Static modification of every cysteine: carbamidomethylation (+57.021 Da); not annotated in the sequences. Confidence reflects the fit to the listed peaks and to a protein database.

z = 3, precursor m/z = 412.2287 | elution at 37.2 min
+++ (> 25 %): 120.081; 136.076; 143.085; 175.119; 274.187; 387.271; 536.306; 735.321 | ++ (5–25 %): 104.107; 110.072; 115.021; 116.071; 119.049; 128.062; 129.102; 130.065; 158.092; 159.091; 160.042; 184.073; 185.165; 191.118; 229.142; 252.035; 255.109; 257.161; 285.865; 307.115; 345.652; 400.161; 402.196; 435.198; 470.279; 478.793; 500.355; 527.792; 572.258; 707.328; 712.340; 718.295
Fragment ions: y1 175.12, y2 274.19, y3 387.27, y4 500.36, y7^2 478.79, y8^2 536.31, b3 435.20, b5 735.32, y1-NH3 158.09, y2-NH3 257.16, y7-NH3^2 470.28, y8-NH3^2 527.79, b5-NH3 718.30, a5 707.33, internal DRWN 572.26, Y immonium 136.08, W immonium 159.09
Best hit: YDRWNILVR
Probability: 0.99
PTMs: none | Theoretical neutral mass: 1233.6618 Da | Bond coverage: 7 of 8 | Measured neutral mass: 1233.664 Da

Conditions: Sample from Nicotiana benthamiana. Experimental condition: material: leaf GFP affinity capture eluate; extract: GFP-Trap pull-down, in-gel trypsin digest. Proteins were proteolysed with trypsin. Which instrument? Q Exactive.